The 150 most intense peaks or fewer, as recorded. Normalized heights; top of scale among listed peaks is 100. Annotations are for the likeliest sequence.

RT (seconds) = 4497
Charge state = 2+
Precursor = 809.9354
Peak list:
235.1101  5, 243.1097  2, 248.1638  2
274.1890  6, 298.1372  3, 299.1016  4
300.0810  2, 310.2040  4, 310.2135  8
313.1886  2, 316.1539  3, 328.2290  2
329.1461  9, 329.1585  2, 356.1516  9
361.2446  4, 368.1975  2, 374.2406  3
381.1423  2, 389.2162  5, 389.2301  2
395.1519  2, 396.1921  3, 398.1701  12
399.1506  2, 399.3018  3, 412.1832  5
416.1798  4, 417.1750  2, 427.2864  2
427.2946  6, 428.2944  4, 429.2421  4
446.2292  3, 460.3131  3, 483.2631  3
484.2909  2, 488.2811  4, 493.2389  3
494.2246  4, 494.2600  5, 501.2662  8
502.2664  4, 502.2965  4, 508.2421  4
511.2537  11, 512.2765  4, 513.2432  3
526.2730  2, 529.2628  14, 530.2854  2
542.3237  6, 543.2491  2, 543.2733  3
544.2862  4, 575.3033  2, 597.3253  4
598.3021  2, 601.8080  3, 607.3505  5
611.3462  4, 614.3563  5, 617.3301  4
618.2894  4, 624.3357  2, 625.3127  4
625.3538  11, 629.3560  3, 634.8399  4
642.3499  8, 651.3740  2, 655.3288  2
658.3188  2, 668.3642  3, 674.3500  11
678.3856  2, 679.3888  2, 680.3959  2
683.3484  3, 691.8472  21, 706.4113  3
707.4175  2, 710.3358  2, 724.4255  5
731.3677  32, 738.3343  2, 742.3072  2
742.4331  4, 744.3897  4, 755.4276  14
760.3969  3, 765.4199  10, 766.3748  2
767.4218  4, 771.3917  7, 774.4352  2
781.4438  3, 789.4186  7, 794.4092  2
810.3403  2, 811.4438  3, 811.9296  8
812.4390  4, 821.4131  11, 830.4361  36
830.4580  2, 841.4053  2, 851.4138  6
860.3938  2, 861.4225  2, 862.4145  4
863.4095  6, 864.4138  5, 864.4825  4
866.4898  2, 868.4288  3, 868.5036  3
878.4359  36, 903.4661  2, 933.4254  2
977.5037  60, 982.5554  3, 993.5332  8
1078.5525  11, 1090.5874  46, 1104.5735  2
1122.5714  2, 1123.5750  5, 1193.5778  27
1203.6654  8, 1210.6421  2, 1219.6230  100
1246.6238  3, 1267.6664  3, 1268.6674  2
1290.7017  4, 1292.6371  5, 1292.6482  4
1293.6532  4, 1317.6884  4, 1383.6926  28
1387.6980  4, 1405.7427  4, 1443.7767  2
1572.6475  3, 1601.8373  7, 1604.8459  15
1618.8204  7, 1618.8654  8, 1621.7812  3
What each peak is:
y2 +VR: 274.1890
y3 +D: 389.2162
y4 +V: 488.2811
y5 +E: 617.3301
y6 +N: 731.3677
y7 +V: 830.4361
y8 +F: 977.5037
y9 +L: 1090.5874
y10 +I: 1203.6654
y11 +S: 1290.7017
y12 +D: 1405.7427
y13²⁺ +N: 760.3969
b3 +VND: 329.1461
b4 +S: 416.1798
b5 +I: 529.2628
b6 +L: 642.3499
b7 +F: 789.4186
y12-H2O: 1387.6980
b4-H2O: 398.1701
b4-NH3: 399.1506
b5-H2O: 511.2537
b6-H2O: 624.3357
b6-NH3: 625.3127
b7-H2O: 771.3917
a5: 501.2662
a6: 614.3563
a5 13C: 502.2664
Proposed peptides:
  VNDSILFVNEVDVR, 0.99
Modifications: none | Calculated monoisotopic mass: 1617.8362 Da | Error: +12.4 ppm | Matched intensity: 32% | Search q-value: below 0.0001 | Source protein: Disks large homolog 4 (DLG4, P78352) | Protein positions: 113-126 | Species: Homo sapiens | Order not fixed by the main ion series: V13-R14
Probable second peptide in the scan: LTIVDTVGFGDQINK, charge 2, m/z 810.44; its peaks: y3 374.2406, b4 427.2946, y4 502.2965, b5 542.3237, y6 674.3500, b7 742.4331, y7 821.4131, y8 878.4359, y10 1078.5525, y11 1193.5778, y12 1292.6482

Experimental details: The sample under study is from Homo sapiens. Conditions of this sample: material: cerebral cortex; clinical group: chronic traumatic encephalopathy; extract: sarkosyl-insoluble fraction. Protease: trypsin. The mass spectrometer used for acquisition was timsTOF Pro.